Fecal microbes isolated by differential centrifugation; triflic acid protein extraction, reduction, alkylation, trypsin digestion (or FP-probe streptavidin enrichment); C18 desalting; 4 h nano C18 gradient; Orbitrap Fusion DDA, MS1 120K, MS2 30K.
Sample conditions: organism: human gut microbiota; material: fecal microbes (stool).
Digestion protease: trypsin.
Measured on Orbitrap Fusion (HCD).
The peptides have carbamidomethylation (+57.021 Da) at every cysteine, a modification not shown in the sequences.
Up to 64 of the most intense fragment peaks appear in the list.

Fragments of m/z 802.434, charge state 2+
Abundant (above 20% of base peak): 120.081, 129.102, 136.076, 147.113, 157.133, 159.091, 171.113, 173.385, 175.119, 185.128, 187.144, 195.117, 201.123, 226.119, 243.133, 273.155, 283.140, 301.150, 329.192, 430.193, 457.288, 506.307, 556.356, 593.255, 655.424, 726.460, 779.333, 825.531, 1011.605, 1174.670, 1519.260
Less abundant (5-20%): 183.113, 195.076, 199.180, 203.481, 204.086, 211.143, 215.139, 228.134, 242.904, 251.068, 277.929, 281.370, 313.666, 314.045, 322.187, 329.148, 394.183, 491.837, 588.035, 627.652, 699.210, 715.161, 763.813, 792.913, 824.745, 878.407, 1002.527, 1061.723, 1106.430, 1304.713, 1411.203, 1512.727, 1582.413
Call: [Carbamyl]-GSLEYWVAVVKPGR 0.90
Modified residues: carbamylation on the N-terminus; Chemical formula: C74H114N20O20; Monoisotopic mass: 1602.8518 Da; Cleavages seen: 10 of 13; Observed mass: 1602.853 Da; Residues whose order the peaks leave open: G1-L3, P12-G13
Ion assignments:
m/z 726.460: y(7)
m/z 430.193: b(4)
m/z 825.531: y(8)
m/z 1011.605: y(9)
m/z 136.076: imm Y
m/z 301.150: b(3)
m/z 1174.670: y(10)
m/z 457.288: y(4)
m/z 175.119: y(1)
m/z 329.192: y(3)
m/z 593.255: b(5)
m/z 556.356: y(5)
m/z 779.333: b(6)
m/z 655.424: y(6)
m/z 201.123: int. SL
m/z 243.133: int. LE
m/z 283.140: b(3)-H2O
m/z 159.091: imm W
m/z 506.307: y(9) 2+
m/z 171.113: int. VA
m/z 273.155: a(3)
m/z 878.407: b(7)
m/z 215.139: int. LE-CO
m/z 183.113: int. SL-H2O